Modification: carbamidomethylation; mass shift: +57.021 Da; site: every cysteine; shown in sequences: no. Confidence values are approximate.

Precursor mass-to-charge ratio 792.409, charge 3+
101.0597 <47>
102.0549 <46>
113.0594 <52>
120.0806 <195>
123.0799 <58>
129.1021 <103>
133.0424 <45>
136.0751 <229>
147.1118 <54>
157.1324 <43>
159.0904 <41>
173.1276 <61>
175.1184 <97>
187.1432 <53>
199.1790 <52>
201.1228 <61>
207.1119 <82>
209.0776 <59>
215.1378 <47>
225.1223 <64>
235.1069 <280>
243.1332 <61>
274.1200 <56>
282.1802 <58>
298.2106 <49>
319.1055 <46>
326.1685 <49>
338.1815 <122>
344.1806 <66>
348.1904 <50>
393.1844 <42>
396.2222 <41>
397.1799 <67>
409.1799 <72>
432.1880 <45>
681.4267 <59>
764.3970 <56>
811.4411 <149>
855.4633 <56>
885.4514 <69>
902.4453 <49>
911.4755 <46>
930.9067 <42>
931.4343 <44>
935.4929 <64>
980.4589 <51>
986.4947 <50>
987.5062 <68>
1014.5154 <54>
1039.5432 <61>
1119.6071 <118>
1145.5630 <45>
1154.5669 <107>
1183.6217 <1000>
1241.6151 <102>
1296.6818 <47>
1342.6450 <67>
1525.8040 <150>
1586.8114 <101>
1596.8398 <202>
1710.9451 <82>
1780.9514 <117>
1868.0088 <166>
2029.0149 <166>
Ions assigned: 133.0424 is C(cam) immonium, 136.0751 is Y immonium, 175.1184 is y1, 207.1119 is a2, 235.1069 is b2, 274.1200 is internal-IC, 282.1802 is internal-ALP, 319.1055 is internal-CSA, 348.1904 is b3, 393.1844 is y6-H2O 2+, 432.1880 is internal-AICS, 855.4633 is y16 2+, 902.4453 is y7, 1014.5154 is y19 2+, 1183.6217 is y10, 1296.6818 is y11, 1525.8040 is y14, 1596.8398 is y15, 1780.9514 is y17, 1868.0088 is y18
Proposed peptide: YAICSALAASALPALVM(ox)SK(lac)GHR 35%
Precursor neutral mass: 2374.205 Da

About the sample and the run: Species listed for the study: Homo sapiens and Mus musculus. Recorded for this sample: method: HCD, Orbitrap MS/MS peak list (MaxQuant). The sample was digested using trypsin. Where isotope peaks gave a fragment's charge, it was converted to its singly charged m/z.